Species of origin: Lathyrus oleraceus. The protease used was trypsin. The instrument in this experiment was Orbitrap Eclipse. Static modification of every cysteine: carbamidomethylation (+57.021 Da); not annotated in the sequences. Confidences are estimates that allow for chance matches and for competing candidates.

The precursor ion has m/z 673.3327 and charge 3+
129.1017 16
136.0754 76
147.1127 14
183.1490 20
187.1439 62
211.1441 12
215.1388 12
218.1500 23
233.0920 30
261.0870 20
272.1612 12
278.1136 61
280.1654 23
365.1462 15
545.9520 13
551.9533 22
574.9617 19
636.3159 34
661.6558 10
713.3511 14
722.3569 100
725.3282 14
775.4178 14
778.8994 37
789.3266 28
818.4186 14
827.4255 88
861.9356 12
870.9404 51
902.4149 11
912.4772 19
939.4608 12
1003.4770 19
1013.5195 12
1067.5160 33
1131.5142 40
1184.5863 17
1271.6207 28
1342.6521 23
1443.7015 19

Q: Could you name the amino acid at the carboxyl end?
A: Lysine, symbol K.

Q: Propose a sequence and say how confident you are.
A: YNSPLTASGNTHDDTLLAK, 99%

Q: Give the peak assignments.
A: {"722.3569": "y14++", "827.4255": "y16++", "136.0754": "imm Y", "187.1439": "int(LT-CO)", "278.1136": "b2", "870.9404": "y17++", "778.8994": "y15++", "636.3159": "y12++", "1271.6207": "y12", "1342.6521": "y13", "218.1500": "y2", "551.9533": "y16+++", "261.0870": "b2-NH3", "183.1490": "int(PL-CO)", "1443.7015": "y14", "912.4772": "y8", "1184.5863": "y11", "129.1017": "y1-H2O", "365.1462": "b3", "775.4178": "y7", "147.1127": "y1", "818.4186": "y16-H2O++", "713.3511": "y14-H2O++", "215.1388": "int(LT)", "1013.5195": "y9", "211.1441": "int(PL)", "861.9356": "y17-H2O++"}